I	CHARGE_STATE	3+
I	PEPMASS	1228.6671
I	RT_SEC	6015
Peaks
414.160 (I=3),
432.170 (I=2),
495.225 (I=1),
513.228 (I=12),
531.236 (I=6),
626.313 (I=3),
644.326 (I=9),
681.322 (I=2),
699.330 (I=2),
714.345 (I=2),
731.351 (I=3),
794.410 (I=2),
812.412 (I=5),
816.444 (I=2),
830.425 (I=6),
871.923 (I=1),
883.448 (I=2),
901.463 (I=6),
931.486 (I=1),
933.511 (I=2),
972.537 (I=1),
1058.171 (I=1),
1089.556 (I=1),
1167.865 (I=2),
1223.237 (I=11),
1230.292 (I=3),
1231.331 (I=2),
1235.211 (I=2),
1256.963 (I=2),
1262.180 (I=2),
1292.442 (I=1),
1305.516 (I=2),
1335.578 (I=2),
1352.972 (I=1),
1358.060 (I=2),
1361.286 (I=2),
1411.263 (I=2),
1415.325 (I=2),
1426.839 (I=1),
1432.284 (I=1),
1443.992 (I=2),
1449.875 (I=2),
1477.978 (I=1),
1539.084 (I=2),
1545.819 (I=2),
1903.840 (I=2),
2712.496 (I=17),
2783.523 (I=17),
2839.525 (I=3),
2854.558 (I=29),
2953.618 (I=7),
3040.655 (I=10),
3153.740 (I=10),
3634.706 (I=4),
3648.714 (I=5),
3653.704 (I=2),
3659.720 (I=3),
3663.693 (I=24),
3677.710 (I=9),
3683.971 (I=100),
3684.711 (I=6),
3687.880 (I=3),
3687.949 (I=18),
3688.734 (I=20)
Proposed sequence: ETNSVISVAAPVSIIEVLTEPM(+15.99)LEIVPNDPLIHK (fairly high, 90%)
Explained intensity: 61% | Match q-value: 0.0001
Matched peaks:
mz,ion
933.511,y8
816.444,y14++
931.486,y16++
2712.496,y24
2783.523,y25
2854.558,y26
2953.618,y27
3040.655,y28
3153.740,y29
432.170,b4
531.236,b5
644.326,b6
731.351,b7
830.425,b8
901.463,b9
414.160,b4-H2O
513.228,b5-H2O
626.313,b6-H2O
812.412,b8-H2O
883.448,b9-H2O
3683.971,precursor

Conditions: The proteins underwent trypsin digestion. Mass spectrometer used: timsTOF Pro.